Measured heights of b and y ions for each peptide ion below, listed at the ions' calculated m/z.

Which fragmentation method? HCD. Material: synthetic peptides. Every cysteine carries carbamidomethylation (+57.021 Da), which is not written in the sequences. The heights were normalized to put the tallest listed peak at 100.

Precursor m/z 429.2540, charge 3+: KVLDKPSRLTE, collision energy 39
148.06 = 13 <y1>
228.17 = 3 <b2>
249.11 = 7 <y2>
341.25 = 3 <b3>
351.69 = 13 <y6^2>
415.74 = 7 <y7^2>
456.28 = 4 <b4>
473.25 = 3 <y8^2>
518.29 = 4 <y4>
529.80 = 3 <y9^2>
579.33 = 1 <y10^2>
605.33 = 30 <y5>
702.38 = 100 <y6>
830.47 = 13 <y7>
945.50 = 10 <y8>

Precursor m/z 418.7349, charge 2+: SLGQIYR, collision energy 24
175.12 = 3 <y1>
201.12 = 21 <b2>
258.14 = 2 <b3>
338.18 = 6 <y2>
375.22 = 3 <y6^2>
386.20 = 1 <b4>
451.27 = 11 <y3>
579.32 = 6 <y4>
636.35 = 100 <y5>
749.43 = 1 <y6>

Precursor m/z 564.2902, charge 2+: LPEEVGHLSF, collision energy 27
166.09 = 38 <y1>
211.14 = 11 <b2>
253.12 = 19 <y2>
330.18 = 1 <y6^2>
340.19 = 4 <b3>
366.20 = 4 <y3>
381.69 = 25 <b7^2>
438.23 = 10 <b8^2>
469.23 = 3 <b4>
481.75 = 18 <b9^2>
503.26 = 2 <y4>
507.75 = 100 <y9^2>
560.28 = 9 <y5>
568.30 = 1 <b5>
625.32 = 2 <b6>
659.35 = 7 <y6>
762.38 = 24 <b7>
788.39 = 10 <y7>
875.46 = 5 <b8>
917.44 = 15 <y8>
962.49 = 4 <b9>
1014.49 = 13 <y9>

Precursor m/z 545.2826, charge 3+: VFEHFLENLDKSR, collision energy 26
175.12 = 8 <y1>
247.14 = 17 <b2>
262.15 = 28 <y2>
330.66 = 6 <b5^2>
366.70 = 38 <y6^2>
387.20 = 6 <b6^2>
431.22 = 5 <y7^2>
451.72 = 20 <b7^2>
513.25 = 11 <b4>
629.83 = 25 <y10^2>
660.31 = 15 <b5>
686.85 = 10 <b11^2>
694.35 = 56 <y11^2>
732.40 = 63 <y6>
767.89 = 100 <y12^2>
773.40 = 27 <b6>
861.44 = 26 <y7>
902.44 = 74 <b7>
974.53 = 8 <y8>
1121.59 = 8 <y9>

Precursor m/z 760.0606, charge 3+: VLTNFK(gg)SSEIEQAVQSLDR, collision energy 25
175.12 = 13 <y1>
213.16 = 46 <b2>
290.15 = 14 <y2>
309.66 = 4 <y5^2>
314.21 = 11 <b3>
359.20 = 6 <y6^2>
403.23 = 12 <y3>
428.25 = 5 <b4>
458.75 = 8 <y8^2>
490.26 = 61 <y4>
523.27 = 4 <y9^2>
560.79 = 4 <b9^2>
575.32 = 12 <b5>
579.81 = 6 <y10^2>
617.33 = 5 <b10^2>
618.32 = 95 <y5>
644.33 = 2 <y11^2>
681.85 = 11 <b11^2>
717.39 = 100 <y6>
731.36 = 3 <y13^2>
745.88 = 12 <b12^2>
781.40 = 21 <b13^2>
788.43 = 88 <y7>
817.46 = 14 <b6>
830.93 = 6 <b14^2>
852.43 = 22 <y14^2>
894.96 = 2 <b15^2>
904.49 = 5 <b7>
916.48 = 61 <y8>
925.97 = 14 <y15^2>
982.99 = 16 <y16^2>
991.52 = 4 <b8>
1033.51 = 49 <y17^2>
1045.53 = 43 <y9>
1090.05 = 5 <y18^2>
1120.56 = 17 <b9>
1158.61 = 10 <y10>
1233.65 = 11 <b10>
1362.69 = 7 <b11>
1374.69 = 4 <y12>
1461.72 = 5 <y13>
1561.79 = 2 <b13>

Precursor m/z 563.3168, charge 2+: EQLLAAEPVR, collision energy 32
175.12 = 6 <y1>
258.11 = 33 <b2>
371.19 = 13 <b3>
371.24 = 24 <y3>
484.28 = 2 <b4>
500.28 = 14 <y4>
571.32 = 50 <y5>
642.36 = 100 <y6>
755.44 = 61 <y7>
868.53 = 47 <y8>